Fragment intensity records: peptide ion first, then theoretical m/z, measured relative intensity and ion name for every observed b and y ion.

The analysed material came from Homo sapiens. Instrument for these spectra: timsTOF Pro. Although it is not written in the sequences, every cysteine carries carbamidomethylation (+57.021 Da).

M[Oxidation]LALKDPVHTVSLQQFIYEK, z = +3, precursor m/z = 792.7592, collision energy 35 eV
1) {261.127, 26%} "b2"
2) {332.164, 64%} "b3"
3) {439.219, 87%} "y3"
4) {445.248, 79%} "b4"
5) {511.279, 69%} "b9++"
6) {552.303, 24%} "y4"
7) {561.802, 90%} "b10++"
8) {573.343, 24%} "b5"
9) {578.306, 45%} "y9++"
10) {611.337, 73%} "b11++"
11) {654.853, 60%} "b12++"
12) {688.370, 30%} "b6"
13) {699.371, 43%} "y5"
14) {746.893, 50%} "y12++"
15) {775.424, 68%} "b14++"
16) {827.430, 45%} "y6"
17) {839.453, 74%} "b15++"
18) {844.954, 100%} "y14++"
19) {884.491, 12%} "b8"
20) {902.467, 38%} "y15++"
21) {912.987, 43%} "b16++"
22) {955.488, 9%} "y7"
23) {966.515, 45%} "y16++"
24) {969.529, 52%} "b17++"
25) {1021.550, 53%} "b9"
26) {1023.057, 91%} "y17++"
27) {1051.061, 40%} "b18++"
28) {1058.575, 9%} "y18++"
29) {1068.572, 20%} "y8"
30) {1115.118, 50%} "y19++"
31) {1115.583, 17%} "b19++"
32) {1155.604, 44%} "y9"
33) {1254.673, 18%} "y10"
34) {1355.721, 34%} "y11"

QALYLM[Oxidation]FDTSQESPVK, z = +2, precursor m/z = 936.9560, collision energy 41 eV
1) {313.187, 78%} "b3"
2) {343.234, 86%} "y3"
3) {589.334, 72%} "b5"
4) {687.367, 53%} "y6"
5) {774.399, 61%} "y7"
6) {990.474, 77%} "y9"
7) {1284.578, 100%} "y11"
8) {1397.662, 44%} "y12"

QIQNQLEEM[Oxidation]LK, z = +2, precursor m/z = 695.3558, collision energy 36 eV
1) {242.150, 65%} "b2"
2) {260.197, 48%} "y2"
3) {370.208, 47%} "b3"
4) {407.232, 22%} "y3"
5) {484.251, 19%} "b4"
6) {536.275, 75%} "y4"
7) {665.317, 92%} "y5"
8) {725.394, 33%} "b6"
9) {778.401, 100%} "y6"
10) {906.460, 43%} "y7"
11) {983.479, 42%} "b8"
12) {1020.503, 33%} "y8"
13) {1130.515, 61%} "b9"
14) {1148.562, 23%} "y9"

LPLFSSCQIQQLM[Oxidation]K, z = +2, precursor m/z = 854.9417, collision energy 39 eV
1) {211.144, 79%} "b2"
2) {294.148, 51%} "y2"
3) {324.228, 51%} "b3"
4) {407.232, 100%} "y3"
5) {471.297, 62%} "b4"
6) {535.291, 59%} "y4"
7) {558.329, 42%} "b5"
8) {645.361, 57%} "b6"
9) {663.349, 81%} "y5"
10) {776.433, 26%} "y6"
11) {805.391, 55%} "b7"
12) {904.492, 10%} "y7"
13) {933.450, 45%} "b8"
14) {1046.534, 20%} "b9"
15) {1064.523, 54%} "y8"
16) {1151.555, 22%} "y9"
17) {1174.593, 22%} "b10"
18) {1238.587, 22%} "y10"
19) {1385.655, 29%} "y11"
20) {1415.735, 51%} "b12"
21) {1498.739, 75%} "y12"

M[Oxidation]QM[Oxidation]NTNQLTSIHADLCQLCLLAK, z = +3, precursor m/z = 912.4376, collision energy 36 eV
1) {276.101, 100%} "b2"
2) {423.137, 33%} "b3"
3) {444.318, 50%} "y4"
4) {537.180, 43%} "b4"
5) {604.349, 24%} "y5"
6) {638.227, 23%} "b5"
7) {716.321, 49%} "b12++"
8) {721.368, 81%} "y12++"
9) {751.840, 81%} "b13++"
10) {752.270, 60%} "b6"
11) {777.910, 56%} "y13++"
12) {928.492, 50%} "y16++"
13) {993.413, 49%} "b8"
14) {1005.522, 56%} "y8"
15) {1009.940, 14%} "b17++"
16) {1049.543, 73%} "y18++"
17) {1100.067, 53%} "y19++"
18) {1118.606, 60%} "y9"
19) {1203.039, 54%} "b20++"
20) {1230.606, 52%} "y21++"
21) {1233.633, 30%} "y10"
22) {1294.635, 50%} "y22++"
23) {1295.100, 12%} "b22++"
24) {1304.670, 59%} "y11"
25) {1441.729, 37%} "y12"

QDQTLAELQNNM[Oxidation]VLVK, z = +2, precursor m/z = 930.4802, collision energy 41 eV
1) {372.151, 51%} "b3"
2) {458.334, 41%} "y4"
3) {473.199, 100%} "b4"
4) {657.320, 10%} "b6"
5) {719.412, 48%} "y6"
6) {899.447, 35%} "b8"
7) {961.514, 41%} "y8"
8) {1074.598, 10%} "y9"
9) {1387.761, 8%} "y12"